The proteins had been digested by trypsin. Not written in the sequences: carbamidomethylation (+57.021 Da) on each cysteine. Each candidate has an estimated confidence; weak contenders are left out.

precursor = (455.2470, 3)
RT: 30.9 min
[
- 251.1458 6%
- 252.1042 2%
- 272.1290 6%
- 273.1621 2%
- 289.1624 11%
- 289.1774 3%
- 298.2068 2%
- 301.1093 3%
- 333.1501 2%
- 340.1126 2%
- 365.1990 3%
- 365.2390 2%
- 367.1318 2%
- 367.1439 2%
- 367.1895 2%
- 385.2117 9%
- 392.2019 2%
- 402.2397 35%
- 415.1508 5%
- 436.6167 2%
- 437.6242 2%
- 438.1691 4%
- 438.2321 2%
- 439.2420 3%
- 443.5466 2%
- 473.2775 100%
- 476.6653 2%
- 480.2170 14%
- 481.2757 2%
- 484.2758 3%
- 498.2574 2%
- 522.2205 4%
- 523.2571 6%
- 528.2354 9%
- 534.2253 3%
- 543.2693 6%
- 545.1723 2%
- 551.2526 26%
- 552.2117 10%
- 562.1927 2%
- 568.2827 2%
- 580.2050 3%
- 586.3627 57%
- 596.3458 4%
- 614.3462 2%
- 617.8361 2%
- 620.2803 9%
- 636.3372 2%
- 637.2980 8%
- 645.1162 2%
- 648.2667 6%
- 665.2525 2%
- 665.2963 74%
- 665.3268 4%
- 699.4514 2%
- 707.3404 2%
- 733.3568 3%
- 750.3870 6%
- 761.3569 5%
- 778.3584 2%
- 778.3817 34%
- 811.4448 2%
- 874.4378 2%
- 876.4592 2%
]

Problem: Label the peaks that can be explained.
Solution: b2 at 251.1458 | y3-NH3 at 272.1290 | y3 at 289.1624 | b6(2+) at 333.1501 | b3 at 365.1990 | internal HND at 367.1318 | y4-NH3 at 385.2117 | y4 at 402.2397 | internal HNDA at 438.1691 | y5 at 473.2775 | b4 at 480.2170 | a5 at 523.2571 | b5-NH3 at 534.2253 | b5 at 551.2526 | y6 at 586.3627 | a6 at 637.2980 | b6-NH3 at 648.2667 | b6 at 665.2963 | y7 at 699.4514 | a7 at 750.3870 | b7-NH3 at 761.3569 | b7 at 778.3817 | b8-NH3 at 874.4378

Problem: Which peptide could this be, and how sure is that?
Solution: LHNDANILALGGR (secure, 99%)

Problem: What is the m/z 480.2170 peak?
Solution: The ion at m/z 480.2170 is b4, corresponding to the first 4 residues (LHND), charge 1+.